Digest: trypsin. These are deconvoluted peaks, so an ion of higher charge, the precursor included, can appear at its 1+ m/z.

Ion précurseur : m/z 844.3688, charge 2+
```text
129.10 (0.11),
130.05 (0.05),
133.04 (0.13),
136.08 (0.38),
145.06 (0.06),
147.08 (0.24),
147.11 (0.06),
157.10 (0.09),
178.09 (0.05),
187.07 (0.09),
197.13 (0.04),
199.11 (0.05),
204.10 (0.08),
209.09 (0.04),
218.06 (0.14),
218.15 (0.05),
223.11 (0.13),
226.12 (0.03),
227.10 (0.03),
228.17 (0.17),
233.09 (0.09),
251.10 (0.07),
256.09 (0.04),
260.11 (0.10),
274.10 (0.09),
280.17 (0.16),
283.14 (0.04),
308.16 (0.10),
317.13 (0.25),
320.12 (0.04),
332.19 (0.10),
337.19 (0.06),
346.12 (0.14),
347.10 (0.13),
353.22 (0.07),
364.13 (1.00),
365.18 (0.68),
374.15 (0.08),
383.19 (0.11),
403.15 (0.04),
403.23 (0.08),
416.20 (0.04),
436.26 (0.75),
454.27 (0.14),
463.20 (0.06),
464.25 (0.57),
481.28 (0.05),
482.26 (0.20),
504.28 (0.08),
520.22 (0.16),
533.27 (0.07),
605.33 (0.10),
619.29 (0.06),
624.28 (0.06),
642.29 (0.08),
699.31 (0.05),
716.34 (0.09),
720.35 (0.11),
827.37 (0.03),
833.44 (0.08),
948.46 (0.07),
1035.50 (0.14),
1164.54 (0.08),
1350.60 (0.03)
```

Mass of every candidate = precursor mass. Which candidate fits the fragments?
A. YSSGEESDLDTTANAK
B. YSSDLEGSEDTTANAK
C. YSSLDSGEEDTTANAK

A, YSSGEESDLDTTANAK.

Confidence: firm
Interpreted peaks:
129.10 y1-H2O+
136.08 immonium Y
147.11 y1+
218.15 y2+
223.11 a2+
233.09 b2-H2O+
251.10 b2+
320.12 b3-H2O+
332.19 y3+
403.23 y4+
504.28 y5+
605.33 y6+
720.35 y7+
833.44 y8+
948.46 y9+
1035.50 y10+
1164.54 y11+
1350.60 y13+